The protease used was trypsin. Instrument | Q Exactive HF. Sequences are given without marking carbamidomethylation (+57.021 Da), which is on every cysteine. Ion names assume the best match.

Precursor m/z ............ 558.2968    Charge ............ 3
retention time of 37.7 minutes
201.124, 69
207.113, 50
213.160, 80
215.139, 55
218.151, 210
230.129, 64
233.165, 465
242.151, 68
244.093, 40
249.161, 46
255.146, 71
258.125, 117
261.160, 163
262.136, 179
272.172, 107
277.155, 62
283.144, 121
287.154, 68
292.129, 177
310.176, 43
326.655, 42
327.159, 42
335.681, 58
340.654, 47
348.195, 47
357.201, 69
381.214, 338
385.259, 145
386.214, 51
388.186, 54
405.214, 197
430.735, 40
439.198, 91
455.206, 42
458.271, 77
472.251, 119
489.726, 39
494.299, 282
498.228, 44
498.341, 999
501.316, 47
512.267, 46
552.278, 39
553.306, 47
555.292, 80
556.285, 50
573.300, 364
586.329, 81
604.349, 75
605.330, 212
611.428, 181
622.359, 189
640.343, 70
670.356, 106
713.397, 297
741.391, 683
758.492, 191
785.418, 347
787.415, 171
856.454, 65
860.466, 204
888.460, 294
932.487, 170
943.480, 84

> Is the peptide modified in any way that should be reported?
No reportable modification.

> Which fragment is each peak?
201.124  y2-NH3
218.151  y2
287.154  b5++
335.681  b6++
348.195  LYA internal
381.214  y3
405.214  YQL internal
439.198  FYQ internal
458.271  b4
472.251  SLRD internal
494.299  y4
555.292  b5-H2O
573.300  b5
605.330  y5-NH3
622.359  y5
670.356  b6
713.397  a7
741.391  b7
785.418  y6
860.466  a8
888.460  b8
932.487  y7

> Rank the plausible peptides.
TSLRDPAFYQLYAK
How sure: 0.99

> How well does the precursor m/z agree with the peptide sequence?
Calculation gives m/z 558.2946, hence an error of +3.9 ppm.

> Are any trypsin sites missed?
1 in total, after R4.